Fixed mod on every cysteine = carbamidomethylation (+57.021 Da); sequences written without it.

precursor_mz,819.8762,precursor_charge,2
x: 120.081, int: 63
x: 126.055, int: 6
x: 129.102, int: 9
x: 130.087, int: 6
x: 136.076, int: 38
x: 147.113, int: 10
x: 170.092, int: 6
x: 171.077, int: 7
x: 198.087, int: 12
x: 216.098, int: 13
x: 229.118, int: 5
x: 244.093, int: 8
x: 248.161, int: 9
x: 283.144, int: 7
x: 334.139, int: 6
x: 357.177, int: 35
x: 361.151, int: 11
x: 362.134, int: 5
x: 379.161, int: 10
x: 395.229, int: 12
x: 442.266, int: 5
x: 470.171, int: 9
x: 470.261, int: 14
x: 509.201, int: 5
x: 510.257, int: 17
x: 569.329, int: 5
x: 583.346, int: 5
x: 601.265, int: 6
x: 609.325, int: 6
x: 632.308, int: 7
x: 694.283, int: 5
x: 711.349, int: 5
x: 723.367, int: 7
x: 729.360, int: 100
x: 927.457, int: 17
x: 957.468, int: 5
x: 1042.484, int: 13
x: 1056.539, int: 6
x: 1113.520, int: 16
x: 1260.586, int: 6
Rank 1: QSYFADGFNVDFTK (firm)
PTMs: none
Error: +1.0 ppm
Explained intensity: 57%
Bond coverage: 11 of 13
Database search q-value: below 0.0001
Organism: Dicentrarchus labrax
Precursor neutral mass: 1637.738 Da
Order not shown by the fragments: Q1-S2, G7-F8
Fragment annotation:
ion	m/z
y1	147.113
y2	248.161
y3	395.229
y4	510.257
y5	609.325
y6	723.367
y8	927.457
y9	1042.484
y10	1113.520
y11	1260.586
b2	216.098
b3	379.161
y1-H2O	129.102
y1-NH3	130.087
b2-H2O	198.087
b3-H2O	361.151
b3-NH3	362.134
b4-NH3	509.201
b6-H2O	694.283
int ADG	244.093
int FAD	334.139
Imm-F	120.081
Imm-Y	136.076
Another precursor seems to contribute: LDQILVLDPPCDLK, charge 2, m/z 819.94; its peaks: b2 229.118, b3 357.177, b4 470.261, b5 583.346, y5 632.308, y6 729.360, y8 957.468, y9 1056.539

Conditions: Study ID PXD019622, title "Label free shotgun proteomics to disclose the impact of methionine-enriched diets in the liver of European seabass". Material from Dicentrarchus labrax was analysed. Sample conditions: material: liver; time: 85 days of feeding. The peptides result from digestion with trypsin. Acquired on Q Exactive.